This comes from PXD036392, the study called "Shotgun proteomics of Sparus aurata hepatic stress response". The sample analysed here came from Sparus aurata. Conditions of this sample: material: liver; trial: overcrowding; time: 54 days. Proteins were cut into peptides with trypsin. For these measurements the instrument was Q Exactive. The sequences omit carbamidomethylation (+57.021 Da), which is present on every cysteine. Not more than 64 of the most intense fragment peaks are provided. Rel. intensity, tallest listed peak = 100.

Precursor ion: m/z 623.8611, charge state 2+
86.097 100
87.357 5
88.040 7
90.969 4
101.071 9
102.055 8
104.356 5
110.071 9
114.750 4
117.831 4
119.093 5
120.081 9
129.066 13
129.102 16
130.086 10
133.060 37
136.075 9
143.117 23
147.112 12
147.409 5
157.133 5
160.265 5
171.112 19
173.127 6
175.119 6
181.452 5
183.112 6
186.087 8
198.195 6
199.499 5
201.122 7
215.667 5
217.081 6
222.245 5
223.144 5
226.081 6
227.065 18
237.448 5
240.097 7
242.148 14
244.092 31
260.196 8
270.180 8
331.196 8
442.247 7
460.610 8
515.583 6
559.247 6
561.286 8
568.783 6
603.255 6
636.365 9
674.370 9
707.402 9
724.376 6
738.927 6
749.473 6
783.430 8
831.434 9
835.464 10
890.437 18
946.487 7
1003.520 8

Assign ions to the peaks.
147.112: y1; 260.196: y2; 636.365: y5; 707.402: y6; 835.464: y7; 171.112: b2; 129.102: y1-H2O; 130.086: y1-NH3; 946.487: y8-NH3; 143.117: a2; 86.097: immonium L/I; 101.071: immonium Q; 136.075: immonium Y

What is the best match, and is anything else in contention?
AVLQQAYNVLK
Probability correct: 99%

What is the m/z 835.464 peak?
The peak at m/z 835.464 comes from y7, that is, the last 7 residues (QAYNVLK), charge 1+.

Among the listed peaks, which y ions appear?
y1, y2, y5, y6 and y7.